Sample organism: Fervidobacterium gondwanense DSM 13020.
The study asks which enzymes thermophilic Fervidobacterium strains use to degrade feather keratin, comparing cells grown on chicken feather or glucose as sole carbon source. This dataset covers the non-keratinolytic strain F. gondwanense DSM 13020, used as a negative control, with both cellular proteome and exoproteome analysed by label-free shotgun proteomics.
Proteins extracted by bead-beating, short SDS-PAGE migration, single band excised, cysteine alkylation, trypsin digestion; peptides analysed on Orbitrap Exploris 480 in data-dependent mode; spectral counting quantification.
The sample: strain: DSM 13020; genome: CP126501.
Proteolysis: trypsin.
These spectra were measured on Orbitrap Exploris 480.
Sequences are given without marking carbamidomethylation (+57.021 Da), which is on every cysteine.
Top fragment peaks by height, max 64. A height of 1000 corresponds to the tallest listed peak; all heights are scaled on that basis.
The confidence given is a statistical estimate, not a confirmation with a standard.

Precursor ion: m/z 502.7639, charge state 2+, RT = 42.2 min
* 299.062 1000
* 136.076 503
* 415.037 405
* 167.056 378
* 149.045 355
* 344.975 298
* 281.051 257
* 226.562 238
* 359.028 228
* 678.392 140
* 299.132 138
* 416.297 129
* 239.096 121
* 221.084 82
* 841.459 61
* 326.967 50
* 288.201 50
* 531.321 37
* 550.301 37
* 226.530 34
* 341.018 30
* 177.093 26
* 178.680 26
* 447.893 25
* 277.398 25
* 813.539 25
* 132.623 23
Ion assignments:
* 136.076 = Imm-Y
* 416.297 = y3
* 531.321 = y4
* 678.392 = y5
* 841.459 = y6
Interpretation: YYFDLRK
Confidence: 98%
Lower-ranked matches: n/a
Mods: none | Molecular formula: C49H69N11O12 | Calculated monoisotopic mass: 1003.5127 Da | Precursor error: +0.5 ppm | Share of listed intensity explained: 18% | Protein's organism: Fervidobacterium gondwanense